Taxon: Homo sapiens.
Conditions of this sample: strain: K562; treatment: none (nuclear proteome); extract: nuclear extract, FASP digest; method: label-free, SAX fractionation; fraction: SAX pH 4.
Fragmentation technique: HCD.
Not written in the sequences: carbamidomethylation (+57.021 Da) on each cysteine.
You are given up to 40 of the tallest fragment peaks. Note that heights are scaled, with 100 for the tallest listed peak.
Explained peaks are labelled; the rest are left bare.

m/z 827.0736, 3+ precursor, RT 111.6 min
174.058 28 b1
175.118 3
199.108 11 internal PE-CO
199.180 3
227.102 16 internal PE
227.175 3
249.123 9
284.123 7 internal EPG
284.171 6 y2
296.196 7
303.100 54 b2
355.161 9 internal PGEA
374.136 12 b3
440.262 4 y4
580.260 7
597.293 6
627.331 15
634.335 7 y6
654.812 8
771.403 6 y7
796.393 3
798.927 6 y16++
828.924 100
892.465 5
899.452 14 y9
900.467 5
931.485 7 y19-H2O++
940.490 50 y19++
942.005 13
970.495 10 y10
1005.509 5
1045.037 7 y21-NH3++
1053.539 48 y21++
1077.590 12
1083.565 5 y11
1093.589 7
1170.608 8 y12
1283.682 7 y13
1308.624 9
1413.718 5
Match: (+42.01)-MEAPEPGEALELSLAGAHGHGVHK
Certainty: confident, 99%
PTMs: acetylation on the N-terminus | Chemical formula: C107H167N31O35S | Calculated monoisotopic mass: 2478.1962 Da | Mass error: +1.1 ppm | Backbone bonds with an ion: 14 of 23